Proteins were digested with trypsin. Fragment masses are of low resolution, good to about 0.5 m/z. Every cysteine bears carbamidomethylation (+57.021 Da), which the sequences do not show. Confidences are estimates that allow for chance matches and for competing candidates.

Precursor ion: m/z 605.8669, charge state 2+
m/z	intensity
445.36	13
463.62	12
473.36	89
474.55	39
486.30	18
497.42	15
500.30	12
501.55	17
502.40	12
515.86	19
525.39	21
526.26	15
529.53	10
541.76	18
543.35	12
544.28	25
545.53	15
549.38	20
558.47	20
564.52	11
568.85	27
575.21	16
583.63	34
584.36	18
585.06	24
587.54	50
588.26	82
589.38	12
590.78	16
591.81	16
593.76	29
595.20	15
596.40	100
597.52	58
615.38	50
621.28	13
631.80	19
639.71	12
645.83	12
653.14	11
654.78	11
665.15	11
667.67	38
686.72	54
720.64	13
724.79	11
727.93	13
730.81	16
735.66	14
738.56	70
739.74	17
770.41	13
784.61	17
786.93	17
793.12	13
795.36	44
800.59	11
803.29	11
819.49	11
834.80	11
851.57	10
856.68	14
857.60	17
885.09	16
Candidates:
1) ALVAGLAAAGIQR | fairly confident, 95%
Chemical formula: C53H95N17O15; Error: -0.1 ppm; Precursor neutral mass: 1209.719 Da; Stretches of unproven order: A1-A4, G5-L6, I11-R13
What each peak is:
445.36	13	unassigned
463.62	12	unassigned
473.36	89	y_4
474.55	39	y_4 M+1
486.30	18	unassigned
497.42	15	unassigned
500.30	12	unassigned
501.55	17	unassigned
502.40	12	unassigned
515.86	19	unassigned
525.39	21	b_6
526.26	15	unassigned
529.53	10	unassigned
541.76	18	unassigned
543.35	12	unassigned
544.28	25	y_5
545.53	15	unassigned
549.38	20	unassigned
558.47	20	unassigned
564.52	11	unassigned
568.85	27	unassigned
575.21	16	unassigned
583.63	34	unassigned
584.36	18	unassigned
585.06	24	unassigned
587.54	50	unassigned
588.26	82	unassigned
589.38	12	unassigned
590.78	16	unassigned
591.81	16	unassigned
593.76	29	unassigned
595.20	15	unassigned
596.40	100	b_7
597.52	58	unassigned
615.38	50	y_6
621.28	13	unassigned
631.80	19	unassigned
639.71	12	unassigned
645.83	12	unassigned
653.14	11	unassigned
654.78	11	unassigned
665.15	11	unassigned
667.67	38	unassigned
686.72	54	y_7
720.64	13	unassigned
724.79	11	unassigned
727.93	13	unassigned
730.81	16	unassigned
735.66	14	unassigned
738.56	70	b_9
739.74	17	b_9 M+1
770.41	13	unassigned
784.61	17	unassigned
786.93	17	unassigned
793.12	13	unassigned
795.36	44	b_10
800.59	11	unassigned
803.29	11	unassigned
819.49	11	unassigned
834.80	11	unassigned
851.57	10	unassigned
856.68	14	y_9
857.60	17	unassigned
885.09	16	unassigned